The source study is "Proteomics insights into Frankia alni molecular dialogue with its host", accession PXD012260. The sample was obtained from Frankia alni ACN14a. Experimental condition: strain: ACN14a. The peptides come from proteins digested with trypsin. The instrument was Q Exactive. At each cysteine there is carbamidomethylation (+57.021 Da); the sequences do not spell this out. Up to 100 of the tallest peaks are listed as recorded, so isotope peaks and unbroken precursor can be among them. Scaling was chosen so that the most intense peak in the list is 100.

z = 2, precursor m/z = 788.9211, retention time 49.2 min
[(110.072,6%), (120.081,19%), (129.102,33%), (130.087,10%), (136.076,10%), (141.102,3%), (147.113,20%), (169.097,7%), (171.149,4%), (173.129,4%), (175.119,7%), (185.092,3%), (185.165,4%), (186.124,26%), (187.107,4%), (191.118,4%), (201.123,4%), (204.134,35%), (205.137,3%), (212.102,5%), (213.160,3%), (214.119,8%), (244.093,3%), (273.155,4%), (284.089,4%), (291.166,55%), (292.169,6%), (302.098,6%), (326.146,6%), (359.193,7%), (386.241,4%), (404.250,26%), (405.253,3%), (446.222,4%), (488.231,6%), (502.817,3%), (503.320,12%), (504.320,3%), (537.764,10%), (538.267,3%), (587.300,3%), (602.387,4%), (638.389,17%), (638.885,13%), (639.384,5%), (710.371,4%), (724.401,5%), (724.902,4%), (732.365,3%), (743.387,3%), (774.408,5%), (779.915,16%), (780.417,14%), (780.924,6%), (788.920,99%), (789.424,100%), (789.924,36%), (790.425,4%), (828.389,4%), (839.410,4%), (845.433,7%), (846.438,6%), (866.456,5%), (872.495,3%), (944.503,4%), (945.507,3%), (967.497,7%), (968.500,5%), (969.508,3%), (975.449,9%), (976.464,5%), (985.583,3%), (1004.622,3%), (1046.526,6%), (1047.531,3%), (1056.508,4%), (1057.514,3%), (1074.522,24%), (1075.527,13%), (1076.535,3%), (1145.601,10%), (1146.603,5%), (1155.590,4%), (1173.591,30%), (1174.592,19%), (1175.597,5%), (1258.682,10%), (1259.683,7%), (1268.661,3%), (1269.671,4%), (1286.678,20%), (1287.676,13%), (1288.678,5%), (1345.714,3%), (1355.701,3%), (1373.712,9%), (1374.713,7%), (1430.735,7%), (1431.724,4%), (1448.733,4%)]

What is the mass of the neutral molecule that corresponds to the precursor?
Mass (neutral) 1575.828 Da, computed as (m/z − 1.00728) × 2.

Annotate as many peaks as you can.
147.113  y1
204.134  y2
291.166  y3
404.250  y4
503.320  y5
602.387  y6
1004.622  y9
502.817  y9++
724.401  y14++
302.098  b3
828.389  b8
975.449  b9
488.231  b9++
1074.522  b10
537.764  b10++
1173.591  b11
587.300  b11++
1286.678  b12
1373.712  b13
1430.735  b14
129.102  y1-H2O
130.087  y1-NH3
186.124  y2-H2O
187.107  y2-NH3
273.155  y3-H2O
386.241  y4-H2O
284.089  b3-H2O
1056.508  b10-H2O
1155.590  b11-H2O
1268.661  b12-H2O
1355.701  b13-H2O
1046.526  a10
1145.601  a11
1258.682  a12
1345.714  a13
779.915  p-H2O++
788.920  p++
173.129  internal LS-CO
185.165  internal VL-CO
201.123  internal LS
213.160  internal VL
120.081  imm. F
205.137  y2 isotope
292.169  y3 isotope
405.253  y4 isotope
504.320  y5 isotope
538.267  b10++ isotope
724.902  y14++ isotope
780.417  p-H2O++ isotope
780.924  p-H2O++ 2nd isotope
789.424  p++ isotope
789.924  p++ 2nd isotope
790.425  p++ 3rd isotope
1047.531  a10 isotope
1057.514  b10-H2O isotope
1075.527  b10 isotope
1076.535  b10 2nd isotope
1146.603  a11 isotope
1174.592  b11 isotope
1175.597  b11 2nd isotope
1259.683  a12 isotope
1269.671  b12-H2O isotope
1287.676  b12 isotope
1288.678  b12 2nd isotope
1374.713  b13 isotope

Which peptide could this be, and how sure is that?
1. EGDVGDRVFVVLSGK (prob. 99%)

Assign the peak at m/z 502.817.
Peak at m/z 502.817, assigned y9++: the last 9 residues (RVFVVLSGK), charge 2+.